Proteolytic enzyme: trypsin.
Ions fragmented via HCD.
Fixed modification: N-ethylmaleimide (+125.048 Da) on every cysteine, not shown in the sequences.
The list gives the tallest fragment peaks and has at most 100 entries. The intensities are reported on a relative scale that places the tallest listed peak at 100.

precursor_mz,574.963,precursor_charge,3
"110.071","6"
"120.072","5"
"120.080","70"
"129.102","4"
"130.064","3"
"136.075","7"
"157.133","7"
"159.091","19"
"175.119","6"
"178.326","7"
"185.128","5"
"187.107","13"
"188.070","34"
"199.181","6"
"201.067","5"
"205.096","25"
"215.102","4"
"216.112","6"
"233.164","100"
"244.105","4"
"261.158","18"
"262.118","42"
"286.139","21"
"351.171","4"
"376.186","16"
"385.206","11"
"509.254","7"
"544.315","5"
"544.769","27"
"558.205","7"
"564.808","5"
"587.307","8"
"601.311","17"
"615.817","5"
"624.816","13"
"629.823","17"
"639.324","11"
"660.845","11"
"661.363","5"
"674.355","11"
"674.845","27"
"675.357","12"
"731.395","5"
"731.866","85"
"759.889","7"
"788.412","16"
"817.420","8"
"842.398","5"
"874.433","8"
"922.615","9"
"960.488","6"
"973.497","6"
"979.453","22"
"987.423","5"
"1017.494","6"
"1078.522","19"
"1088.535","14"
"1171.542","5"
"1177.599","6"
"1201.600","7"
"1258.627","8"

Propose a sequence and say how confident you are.
FIDVAVVHAHMGALGW
Match confidence: 99%

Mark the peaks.
110.071 [imm(H)] | 120.080 [imm(F)] | 157.133 [int. AL-CO] | 159.091 [imm(W)] | 185.128 [int. AL] | 187.107 [int. DV-CO] | 205.096 [y1] | 215.102 [int. DV] | 233.164 [a2] | 261.158 [b2] | 262.118 [y2] | 286.139 [int. DVA] | 376.186 [b3] | 385.206 [int. DVAV] | 624.816 [y12++] | 639.324 [b12++] | 674.355 [y13++] | 674.845 [b13++] | 731.395 [b14++] | 731.866 [y14++] | 759.889 [b15++] | 788.412 [y15++] | 842.398 [y8] | 979.453 [y9] | 1078.522 [y10] | 1177.599 [y11]

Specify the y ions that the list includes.
y1, y2, y8, y9, y10, y11, y12, y13, y14 and y15.

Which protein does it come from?
RHTO0S13e03620g1_1 (RHTO0S_13e03620g, A0A061BC45, Rhodotorula toruloides), residues 176 to 191; it is shared, with other genes numbering 2.